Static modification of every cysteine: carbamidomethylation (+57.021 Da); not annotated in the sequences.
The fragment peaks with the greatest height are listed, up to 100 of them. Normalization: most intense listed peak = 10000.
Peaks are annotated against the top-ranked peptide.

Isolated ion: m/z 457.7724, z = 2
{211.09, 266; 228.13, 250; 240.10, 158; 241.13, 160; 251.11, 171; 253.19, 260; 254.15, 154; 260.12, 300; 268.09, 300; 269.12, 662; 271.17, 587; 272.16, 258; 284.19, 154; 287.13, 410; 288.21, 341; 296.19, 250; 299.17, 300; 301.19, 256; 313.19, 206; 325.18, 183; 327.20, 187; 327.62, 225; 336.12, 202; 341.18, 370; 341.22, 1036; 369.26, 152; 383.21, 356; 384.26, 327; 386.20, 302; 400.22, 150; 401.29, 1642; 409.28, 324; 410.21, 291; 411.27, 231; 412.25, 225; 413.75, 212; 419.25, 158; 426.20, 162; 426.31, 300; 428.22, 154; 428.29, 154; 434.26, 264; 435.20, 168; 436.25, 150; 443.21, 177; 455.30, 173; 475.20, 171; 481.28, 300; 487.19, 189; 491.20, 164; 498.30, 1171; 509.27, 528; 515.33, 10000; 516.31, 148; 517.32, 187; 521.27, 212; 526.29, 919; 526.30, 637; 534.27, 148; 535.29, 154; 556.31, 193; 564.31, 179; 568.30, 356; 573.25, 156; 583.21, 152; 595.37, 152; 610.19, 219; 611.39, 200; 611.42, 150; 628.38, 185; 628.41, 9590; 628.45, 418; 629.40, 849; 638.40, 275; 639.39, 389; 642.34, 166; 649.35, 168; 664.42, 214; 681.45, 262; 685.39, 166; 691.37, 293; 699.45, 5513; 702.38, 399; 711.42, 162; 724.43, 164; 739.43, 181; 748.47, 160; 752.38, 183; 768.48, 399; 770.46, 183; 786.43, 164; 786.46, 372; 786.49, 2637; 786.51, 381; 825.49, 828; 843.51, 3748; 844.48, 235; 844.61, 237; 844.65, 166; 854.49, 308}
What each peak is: 288.21 -> y2, 401.29 -> y3, 515.33 -> y4, 628.41 -> y5, 699.45 -> y6, 786.49 -> y7, 843.51 -> y8, 400.22 -> b5, 271.17 -> y2-NH3, 384.26 -> y3-NH3, 498.30 -> y4-NH3, 611.39 -> y5-NH3, 768.48 -> y7-H2O, 825.49 -> y8-H2O, 413.75 -> y8-NH3++, 269.12 -> b4-H2O, 254.15 -> int SAL-H2O, 272.16 -> int SAL, 299.17 -> int ALN, 341.22 -> int LNL, 386.20 -> int SALN
Likeliest peptide: AGSALNLIR
Reliability: secure, 99%
PTMs: none
Elemental formula: C39H71N13O12
Bond coverage: 7 of 8
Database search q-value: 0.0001
From protein: Aconitase-ribosomal protein bL21m fusion protein (aco2, Q9P7D4)
Protein's organism: Schizosaccharomyces pombe
Observed mass: 913.530 Da

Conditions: The sample under study is from Schizosaccharomyces pombe 927. The sample: material: mitochondria; extract: anti-cMyc immunoprecipitate. The digesting enzyme was trypsin. The mass spectrometer used for acquisition was timsTOF Pro.